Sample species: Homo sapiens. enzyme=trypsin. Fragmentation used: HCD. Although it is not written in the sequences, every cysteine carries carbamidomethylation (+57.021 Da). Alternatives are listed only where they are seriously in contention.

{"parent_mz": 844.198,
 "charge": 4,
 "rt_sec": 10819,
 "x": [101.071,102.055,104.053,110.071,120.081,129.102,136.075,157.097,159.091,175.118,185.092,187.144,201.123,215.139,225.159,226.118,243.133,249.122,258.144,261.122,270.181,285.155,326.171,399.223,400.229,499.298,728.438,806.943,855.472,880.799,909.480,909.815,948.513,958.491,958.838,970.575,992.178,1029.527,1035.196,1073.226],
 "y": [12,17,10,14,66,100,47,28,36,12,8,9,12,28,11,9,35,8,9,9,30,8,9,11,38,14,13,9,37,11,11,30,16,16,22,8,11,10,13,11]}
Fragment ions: 175.118 (y1); 400.229 (y3); 499.298 (y4); 728.438 (y6); 806.943 (y13 2+); 855.472 (y14 2+); 948.513 (y15 2+); 909.480 (y23 3+); 992.178 (y25 3+); 1035.196 (y26 3+); 157.097 (b2); 270.181 (b3); 399.223 (b4); 129.102 (a2); 215.139 (LE-CO internal); 226.118 (PQ internal); 243.133 (LE internal); 249.122 (TF internal); 261.122 (PY internal); 101.071 (immonium Q); 102.055 (immonium E); 120.081 (immonium F); 136.075 (immonium Y); 159.091 (immonium W); 909.815 (y23 3+ isotope)
Interpretation: GVLETFSGTETNKIWPYVYAFLQTKVPQR isolated at M+1
Certainty: 90%
Calculated mass: 3371.7554 Da | Bonds covered: 11 of 28 | From protein: GTP:AMP phosphotransferase AK3, mitochondrial (AK3, Q9UIJ7) | Taxon: Homo sapiens | Neutral mass: 3372.763 Da (M+1 peak) | Residues whose order the peaks leave open: G1-V2, T5-F6, S7-I14, Y17-Q23, T24-K25, P27-Q28